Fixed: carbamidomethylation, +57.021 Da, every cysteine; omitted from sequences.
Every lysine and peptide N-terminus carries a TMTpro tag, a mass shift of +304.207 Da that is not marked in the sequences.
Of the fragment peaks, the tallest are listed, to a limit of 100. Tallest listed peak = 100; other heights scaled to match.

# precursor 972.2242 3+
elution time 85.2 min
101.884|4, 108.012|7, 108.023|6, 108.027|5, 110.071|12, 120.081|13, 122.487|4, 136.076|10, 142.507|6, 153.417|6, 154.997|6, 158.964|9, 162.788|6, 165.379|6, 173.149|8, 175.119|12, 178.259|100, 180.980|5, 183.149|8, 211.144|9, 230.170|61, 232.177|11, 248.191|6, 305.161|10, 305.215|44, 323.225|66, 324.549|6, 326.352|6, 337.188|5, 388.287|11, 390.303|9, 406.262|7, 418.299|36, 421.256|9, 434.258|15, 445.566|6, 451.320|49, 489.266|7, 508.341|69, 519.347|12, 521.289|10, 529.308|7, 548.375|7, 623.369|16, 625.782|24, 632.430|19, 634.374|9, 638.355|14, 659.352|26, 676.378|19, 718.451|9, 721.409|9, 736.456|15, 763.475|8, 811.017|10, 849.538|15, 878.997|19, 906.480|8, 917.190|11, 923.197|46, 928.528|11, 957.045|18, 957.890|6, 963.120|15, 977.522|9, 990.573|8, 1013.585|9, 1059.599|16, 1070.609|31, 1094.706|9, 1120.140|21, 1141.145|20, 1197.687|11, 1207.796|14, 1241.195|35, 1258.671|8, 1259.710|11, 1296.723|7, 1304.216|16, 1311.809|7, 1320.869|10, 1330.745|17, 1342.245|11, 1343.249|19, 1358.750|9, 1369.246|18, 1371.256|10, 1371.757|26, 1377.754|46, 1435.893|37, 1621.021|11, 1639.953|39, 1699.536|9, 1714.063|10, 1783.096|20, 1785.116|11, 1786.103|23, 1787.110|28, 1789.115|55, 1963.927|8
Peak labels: 421.256 [y3 +VRF], 676.378 [y6 +PAS], 1059.599 [y10], 1259.710 [y12 +TV], 1330.745 [y13 +A], 1639.953 [y16 +PLV], 1141.145 [y23²⁺], 1197.687 [y24²⁺ +L], 1241.195 [y25²⁺ +S], 434.258 [b1 +E], 521.289 [b2 +S], 634.374 [b3 +L], 721.409 [b4 +S], 906.480 [b6 +GQ], 977.522 [b7 +A], 638.355 [b10²⁺ +AAR], 878.997 [b15²⁺], 928.528 [b16²⁺ +V], 957.045 [b17²⁺ +G], 1013.585 [b18²⁺ +L], 1070.609 [b19²⁺ +N], 1120.140 [b20²⁺ +V], 305.161 [y2-NH3], 659.352 [y6-NH3], 1258.671 [b10-NH3], 406.262 [a1], 120.081 [imm. F], 305.215 [cleaved tag]
Peptide: ESLSGQAAARPLVATVGLNVPASVRF
Assignment confidence: high
Could also be: n/a
Elemental formula: C123[13C]7H217N35[15N]2O38
Mass error: +5.0 ppm
Explained intensity: 28%
Bond coverage: 16 of 25
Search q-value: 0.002
Species: Mus musculus
Measured neutral mass: 2913.651 Da
Order not shown by the fragments: G5-Q6, A8-R10, P11-V13, P21-S23, V24-F26

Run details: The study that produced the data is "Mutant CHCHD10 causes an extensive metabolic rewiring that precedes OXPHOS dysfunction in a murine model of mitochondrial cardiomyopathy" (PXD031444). Sample origin: Mus musculus. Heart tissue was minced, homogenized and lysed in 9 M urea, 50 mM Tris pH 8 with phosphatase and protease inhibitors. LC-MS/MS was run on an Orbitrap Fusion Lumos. Sample details: material: heart. Digested with trypsin. The fragmentation method was HCD, and the measurements were made on Orbitrap Fusion Lumos.